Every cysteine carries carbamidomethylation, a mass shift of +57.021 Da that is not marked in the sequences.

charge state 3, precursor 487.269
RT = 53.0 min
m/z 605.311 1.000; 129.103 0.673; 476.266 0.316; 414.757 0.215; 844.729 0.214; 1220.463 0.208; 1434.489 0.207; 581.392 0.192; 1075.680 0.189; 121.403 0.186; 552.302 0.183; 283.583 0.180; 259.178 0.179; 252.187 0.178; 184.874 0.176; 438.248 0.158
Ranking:
* DKLKAEGIEARVM, probability 90%
Chemical formula: C62H110N18O20S; Intensity explained: 34%; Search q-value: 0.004; Taxon: Trichoplusia ni; Order taken from the database: D1-L3, K4-I8, A10-M13
Assigned peaks: 476.266 y4 | 605.311 y5 | 552.302 y10 2+

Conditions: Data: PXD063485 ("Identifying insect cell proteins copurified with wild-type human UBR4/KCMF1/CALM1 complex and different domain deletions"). Source species: Trichoplusia ni. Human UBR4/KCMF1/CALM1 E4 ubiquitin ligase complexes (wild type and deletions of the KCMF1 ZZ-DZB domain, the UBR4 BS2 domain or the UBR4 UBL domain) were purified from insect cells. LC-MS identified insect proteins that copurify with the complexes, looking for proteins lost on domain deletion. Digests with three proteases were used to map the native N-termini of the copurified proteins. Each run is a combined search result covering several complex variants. Proteins were digested with Asp-N. Acquisition: HCD on Orbitrap Exploris 480.